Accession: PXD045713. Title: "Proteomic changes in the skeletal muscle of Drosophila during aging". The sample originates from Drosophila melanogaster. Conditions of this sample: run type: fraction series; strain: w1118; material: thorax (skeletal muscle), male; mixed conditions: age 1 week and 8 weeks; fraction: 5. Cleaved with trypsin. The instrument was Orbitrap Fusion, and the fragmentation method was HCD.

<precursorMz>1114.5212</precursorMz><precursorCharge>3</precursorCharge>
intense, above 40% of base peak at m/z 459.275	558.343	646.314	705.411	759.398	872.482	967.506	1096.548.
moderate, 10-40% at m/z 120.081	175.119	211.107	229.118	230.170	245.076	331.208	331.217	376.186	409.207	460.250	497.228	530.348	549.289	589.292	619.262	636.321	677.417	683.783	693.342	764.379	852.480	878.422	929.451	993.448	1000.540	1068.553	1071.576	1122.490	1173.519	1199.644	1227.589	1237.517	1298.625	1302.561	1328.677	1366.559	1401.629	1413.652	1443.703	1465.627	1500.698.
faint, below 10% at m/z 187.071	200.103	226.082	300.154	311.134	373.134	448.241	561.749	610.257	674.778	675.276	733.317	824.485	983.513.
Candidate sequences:
#1 [TMT6plex]-TQVFFDEMADNQNEDEQAQLLGEEGVR (high, 99%)
Intensity explained: 71% | From protein: V-type proton ATPase subunit a (Vha100-1, Q86M57) | Protein's organism: Drosophila melanogaster | Observed mass: 3340.542 Da | Residues whose order the peaks leave open: N11-E14, G25-V26
Peak identities: imm. F (120.08) | y1 (175.12) | int AD (187.07) | int QA (200.10) | tag ion (230.17) | int DE (245.08) | int LGE (300.15) | y3 (331.21) | b1 (331.22) | int DEQ (373.13) | b2 (459.28) | y4 (460.25) | a3 (530.35) | b3 (558.34) | y5 (589.29) | y6 (646.31) | a4 (677.42) | b4 (705.41) | y7 (759.40) | a5 (824.49) | b5 (852.48) | y8 (872.48) | b6 (967.51) | y9-NH3 (983.51) | y9 (1000.54) | a7 (1068.55) | y10 (1071.58) | b7 (1096.55) | y11 (1199.64) | b8 (1227.59) | b9 (1298.63) | y12 (1328.68) | b10 (1413.65) | y13 (1443.70)